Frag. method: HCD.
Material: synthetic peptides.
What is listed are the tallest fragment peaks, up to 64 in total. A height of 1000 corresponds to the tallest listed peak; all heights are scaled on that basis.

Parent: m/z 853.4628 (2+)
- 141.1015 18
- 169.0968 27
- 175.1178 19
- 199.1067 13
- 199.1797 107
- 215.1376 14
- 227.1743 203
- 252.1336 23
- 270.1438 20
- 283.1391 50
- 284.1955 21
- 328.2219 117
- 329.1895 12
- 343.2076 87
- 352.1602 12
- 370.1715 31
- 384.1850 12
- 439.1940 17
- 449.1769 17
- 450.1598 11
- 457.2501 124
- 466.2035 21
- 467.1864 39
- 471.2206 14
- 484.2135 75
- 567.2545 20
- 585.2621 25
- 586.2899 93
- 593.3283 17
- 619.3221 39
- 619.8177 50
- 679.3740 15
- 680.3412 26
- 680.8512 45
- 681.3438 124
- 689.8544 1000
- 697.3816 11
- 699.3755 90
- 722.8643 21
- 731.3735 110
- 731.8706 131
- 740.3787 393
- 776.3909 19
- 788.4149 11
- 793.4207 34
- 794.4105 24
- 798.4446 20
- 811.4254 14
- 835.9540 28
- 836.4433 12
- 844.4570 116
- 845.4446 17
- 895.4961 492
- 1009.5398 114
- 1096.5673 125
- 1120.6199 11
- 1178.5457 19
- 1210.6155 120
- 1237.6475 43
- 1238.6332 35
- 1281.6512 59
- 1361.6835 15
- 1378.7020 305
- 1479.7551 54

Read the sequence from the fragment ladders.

The precursor's neutral mass is 1704.911 Da, given m/z 853.4628 and charge 2+.

Reading from the C-terminal end, the y series starts at water plus a proton (19.018):
y1 175.1178: +156.1000 = R
y3 343.2076: +168.0898 = perhaps A + P (order unknown)
y4 457.2501: +114.0425 = N
y5 586.2899: +129.0398 = E
y6 699.3755: +113.0856 = L/I
y7 798.4446: +99.0691 = V
y8 895.4961: +97.0515 = P
y9 1009.5398: +114.0437 = N
y10 1096.5673: +87.0275 = S
y11 1210.6155: +114.0482 = N
y12 1281.6512: +71.0357 = A
y13 1378.7020: +97.0508 = P
y14 1479.7551: +101.0531 = T
How far from the last y ion to MH+? 226.16 = perhaps L/I + L/I

Reading from the N-terminal end, the b series starts at a proton (1.007):
b2 227.1743: +226.1670 = perhaps L/I + L/I
b3 328.2219: +101.0476 = T
b(n) 697.3816: +369.1597 = a gap, not read here
b(n) 811.4254: +114.0438 = N

Sequence with mass gaps: [226.1670 Da]TPANSNPVLEN[168.0898 Da]R. Leu and Ile weigh the same, so both are written L.

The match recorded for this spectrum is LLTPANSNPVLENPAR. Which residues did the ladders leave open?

226.1670 = LL (calculated 226.168)
168.0898 = PA (calculated 168.090)
Whole peptide: calculated 1704.916 Da, measured 1704.911.

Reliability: confident, 99%
Matched peaks:
- 175.1178: y1
- 343.2076: y3
- 457.2501: y4
- 586.2899: y5
- 699.3755: y6
- 798.4446: y7
- 895.4961: y8
- 1009.5398: y9
- 1096.5673: y10
- 1210.6155: y11
- 1281.6512: y12
- 1378.7020: y13
- 689.8544: y13²⁺
- 1479.7551: y14
- 740.3787: y14²⁺
- 227.1743: b2
- 328.2219: b3
- 697.3816: b7
- 811.4254: b8
- 1361.6835: y13-NH3
- 680.8512: y13-H2O²⁺
- 681.3438: y13-NH3²⁺
- 731.3735: y14-H2O²⁺
- 731.8706: y14-NH3²⁺
- 593.3283: b6-NH3
- 679.3740: b7-H2O
- 793.4207: b8-H2O
- 199.1797: a2
- 844.4570: prec-H2O²⁺
- 141.1015: internal-PA-CO
- 169.0968: internal-PA
- 199.1067: internal-TP
- 215.1376: internal-LT
- 252.1336: internal-TPA-H2O
- 270.1438: internal-TPA
- 283.1391: internal-PAN
- 370.1715: internal-PANS
- 384.1850: internal-TPAN
- 484.2135: internal-PANSN